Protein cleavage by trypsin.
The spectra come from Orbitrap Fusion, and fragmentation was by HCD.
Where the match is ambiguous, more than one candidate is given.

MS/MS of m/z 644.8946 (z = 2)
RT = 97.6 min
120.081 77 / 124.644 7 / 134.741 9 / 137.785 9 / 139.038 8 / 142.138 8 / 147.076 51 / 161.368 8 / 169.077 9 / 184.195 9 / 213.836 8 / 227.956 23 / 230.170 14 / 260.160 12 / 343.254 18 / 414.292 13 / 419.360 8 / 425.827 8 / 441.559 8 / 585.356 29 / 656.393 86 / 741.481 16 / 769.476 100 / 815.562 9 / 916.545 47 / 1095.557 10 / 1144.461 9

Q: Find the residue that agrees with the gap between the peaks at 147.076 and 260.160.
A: Gap 113.084: leucine or isoleucine (L/I), residue mass 113.084.

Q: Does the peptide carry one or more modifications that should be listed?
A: Yes. Modification entry: a TMT 6/10/11-plex tag on the N-terminus.

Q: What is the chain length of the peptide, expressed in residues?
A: Number of residues: 10.

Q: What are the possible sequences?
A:
#1 (tmt)-LANGALFLLQ (99%)

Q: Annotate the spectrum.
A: 147.08 [y1], 260.16 [y2], 343.25 [b1], 414.29 [b2], 585.36 [b4], 656.39 [b5], 769.48 [b6], 916.55 [b7], 741.48 [a6], 120.08 [immonium F], 230.17 [cleaved tag]

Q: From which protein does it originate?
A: Spectrin beta chain (beta-Spec, Q00963), residues 2231 to 2240 (not unique: other genes encoding it, 1).

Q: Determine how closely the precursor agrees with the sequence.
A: We calculate m/z 644.8950, so the error is -0.6 ppm.

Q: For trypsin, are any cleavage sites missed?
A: None present.

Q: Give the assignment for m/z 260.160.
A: The peak at m/z 260.160 is assigned to y2, which represents the last 2 residues (LQ), charge 1+.